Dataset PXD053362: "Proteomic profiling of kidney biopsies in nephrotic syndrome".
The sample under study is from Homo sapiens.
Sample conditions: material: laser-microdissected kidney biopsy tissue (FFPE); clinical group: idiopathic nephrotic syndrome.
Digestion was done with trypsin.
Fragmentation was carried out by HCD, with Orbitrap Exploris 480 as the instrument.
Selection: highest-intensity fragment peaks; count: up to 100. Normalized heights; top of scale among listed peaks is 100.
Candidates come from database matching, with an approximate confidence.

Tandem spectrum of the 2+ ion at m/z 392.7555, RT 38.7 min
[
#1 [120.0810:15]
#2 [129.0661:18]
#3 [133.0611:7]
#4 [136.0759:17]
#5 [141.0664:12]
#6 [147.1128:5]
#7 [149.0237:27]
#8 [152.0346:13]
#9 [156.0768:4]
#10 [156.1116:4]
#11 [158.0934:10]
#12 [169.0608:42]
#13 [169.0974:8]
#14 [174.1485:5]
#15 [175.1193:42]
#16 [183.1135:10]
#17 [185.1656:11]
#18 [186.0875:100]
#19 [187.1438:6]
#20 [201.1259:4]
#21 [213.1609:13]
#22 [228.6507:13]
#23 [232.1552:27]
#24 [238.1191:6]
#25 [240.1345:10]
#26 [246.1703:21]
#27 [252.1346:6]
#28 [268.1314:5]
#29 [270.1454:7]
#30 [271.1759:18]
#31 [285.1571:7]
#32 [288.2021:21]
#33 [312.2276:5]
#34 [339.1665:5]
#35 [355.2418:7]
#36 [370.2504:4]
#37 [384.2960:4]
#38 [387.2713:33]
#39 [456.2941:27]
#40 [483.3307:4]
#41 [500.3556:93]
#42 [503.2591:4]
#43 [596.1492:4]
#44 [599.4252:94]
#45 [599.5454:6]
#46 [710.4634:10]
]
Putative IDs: {"GQVLVLR": "98%"}
Mods: none; Precursor error: -0.3 ppm; Share of listed intensity explained: 62%; Bonds covered: 5 of 6; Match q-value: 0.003; From protein: Diamine oxidase [copper-containing] (AOC1, P19801); Residues: 447-453; Measured neutral mass: 783.496 Da; Residues whose order the peaks leave open: G1-Q2
Interpreted peaks: 186.0875 is b2, 599.4252 is y5, 500.3556 is y4, 175.1193 is y1, 169.0608 is b2-NH3, 387.2713 is y3, 288.2021 is y2, 271.1759 is y2-NH3, 213.1609 is int(VL), 185.1656 is int(VL-CO), 158.0934 is a2, 710.4634 is y6-NH3, 285.1571 is b3, 312.2276 is int(VLV), 268.1314 is b3-NH3, 483.3307 is y4-NH3